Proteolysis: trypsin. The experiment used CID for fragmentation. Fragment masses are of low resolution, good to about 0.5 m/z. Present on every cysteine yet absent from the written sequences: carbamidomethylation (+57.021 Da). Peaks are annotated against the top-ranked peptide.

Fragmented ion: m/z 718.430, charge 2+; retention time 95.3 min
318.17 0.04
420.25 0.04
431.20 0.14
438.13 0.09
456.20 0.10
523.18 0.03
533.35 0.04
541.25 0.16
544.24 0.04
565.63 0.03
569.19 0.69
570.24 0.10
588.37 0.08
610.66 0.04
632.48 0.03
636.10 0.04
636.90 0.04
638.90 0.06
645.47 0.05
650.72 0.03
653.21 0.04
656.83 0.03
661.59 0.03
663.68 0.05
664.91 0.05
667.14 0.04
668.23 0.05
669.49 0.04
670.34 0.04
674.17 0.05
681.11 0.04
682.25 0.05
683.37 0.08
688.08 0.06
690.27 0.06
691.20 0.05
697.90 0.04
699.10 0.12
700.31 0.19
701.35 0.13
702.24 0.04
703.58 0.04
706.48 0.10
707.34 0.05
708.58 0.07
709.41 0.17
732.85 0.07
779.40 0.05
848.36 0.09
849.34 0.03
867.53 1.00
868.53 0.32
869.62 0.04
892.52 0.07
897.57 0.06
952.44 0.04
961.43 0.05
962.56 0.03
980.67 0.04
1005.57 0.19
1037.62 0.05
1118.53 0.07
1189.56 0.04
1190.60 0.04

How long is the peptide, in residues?
Length: 14 residues.

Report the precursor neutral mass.
Neutral mass = 2 × (m/z − 1.00728) = 1434.845 Da.

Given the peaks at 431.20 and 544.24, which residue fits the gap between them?
The observed gap, 113.04, agrees with the residue mass of leucine or isoleucine (L/I), 113.08.

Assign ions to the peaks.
{"318.17": "y(3)", "431.20": "y(4)", "544.24": "y(5)", "867.53": "y(8)", "980.67": "y(9)", "1037.62": "y(10)", "456.20": "b(5)", "569.19": "b(6)", "779.40": "b(8)", "892.52": "b(9)", "1005.57": "b(10)", "438.13": "b(5)-H2O", "541.25": "a(6)", "709.41": "parent-H2O(2+)", "570.24": "b(6) iso1", "868.53": "y(8) iso1"}

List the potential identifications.
  (-17.03)-QSLSGIPLLILGNK [very strong, 99%]

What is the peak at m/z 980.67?
Identity of m/z 980.67: y(9) - the last 9 residues (IPLLILGNK), charge 1+.

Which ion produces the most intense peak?
m/z 867.53 is assigned as y(8), that is, the last 8 residues (PLLILGNK), charge 1+.

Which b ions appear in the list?
b5, b6, b8, b9 and b10.